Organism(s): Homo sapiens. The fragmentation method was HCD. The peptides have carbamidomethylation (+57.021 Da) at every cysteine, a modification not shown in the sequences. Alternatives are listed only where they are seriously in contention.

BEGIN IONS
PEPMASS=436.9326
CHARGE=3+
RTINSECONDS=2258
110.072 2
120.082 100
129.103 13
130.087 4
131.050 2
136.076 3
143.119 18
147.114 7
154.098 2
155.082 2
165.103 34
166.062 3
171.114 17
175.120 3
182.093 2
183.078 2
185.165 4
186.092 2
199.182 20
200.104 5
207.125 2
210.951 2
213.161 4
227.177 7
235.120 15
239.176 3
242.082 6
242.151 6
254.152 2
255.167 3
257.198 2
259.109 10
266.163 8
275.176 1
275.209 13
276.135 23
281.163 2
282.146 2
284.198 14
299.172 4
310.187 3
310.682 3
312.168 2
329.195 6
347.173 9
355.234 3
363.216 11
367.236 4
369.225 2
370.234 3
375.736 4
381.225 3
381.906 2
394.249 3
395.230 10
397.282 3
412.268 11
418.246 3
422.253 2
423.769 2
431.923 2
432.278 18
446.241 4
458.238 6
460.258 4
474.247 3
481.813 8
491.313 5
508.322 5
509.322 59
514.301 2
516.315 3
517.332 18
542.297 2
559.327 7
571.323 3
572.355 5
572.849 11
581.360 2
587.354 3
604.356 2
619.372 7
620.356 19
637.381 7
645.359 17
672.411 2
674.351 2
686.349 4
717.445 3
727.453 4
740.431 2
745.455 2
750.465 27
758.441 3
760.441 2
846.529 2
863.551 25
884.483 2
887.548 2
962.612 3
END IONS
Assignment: FQAVLLQPHKK
Conf.: secure
Elemental formula: C62H101N17O14; Theoretical neutral mass: 1307.7714 Da; Mass error: +3.5 ppm; Share of listed intensity explained: 74%; Bonds covered: 10 of 10; Source protein: V-type proton ATPase subunit C 2 (ATP6V1C2, Q8NEY4); Protein's organism: Homo sapiens; Precursor neutral mass: 1307.776 Da; Order not fixed by the main ion series: none
Fragment ions:
mz,ion
120.082,imm F
509.322,y4
750.465,y6
863.551,y7
276.135,b2
199.182,internal LL-CO
620.356,y5-NH3
432.278,y7²⁺
517.332,y9²⁺
143.119,internal AV-CO
171.114,internal AV
235.120,internal PH
284.198,internal AVL
129.103,y1-H2O
275.209,y2
572.849,y10-NH3²⁺
412.268,y3
363.216,internal PHK
259.109,b2-NH3
347.173,b3
266.163,internal HK
481.813,y8²⁺
559.327,b5
637.381,y5
227.177,internal LL
147.114,y1
242.151,internal LQ
200.104,internal QA
491.313,y4-H2O
130.087,y1-NH3
299.172,internal QAV
446.241,b4
185.165,internal VL-CO
213.161,internal VL
375.736,y6²⁺
255.167,y4²⁺
355.234,internal LLQ
310.682,y5-NH3²⁺
418.246,a4
397.282,internal AVLL
962.612,y8
257.198,y2-H2O
110.072,imm H
542.297,b5-NH3
207.125,internal PH-CO
846.529,y7-NH3
672.411,b6
423.769,y7-NH3²⁺
581.360,y10²⁺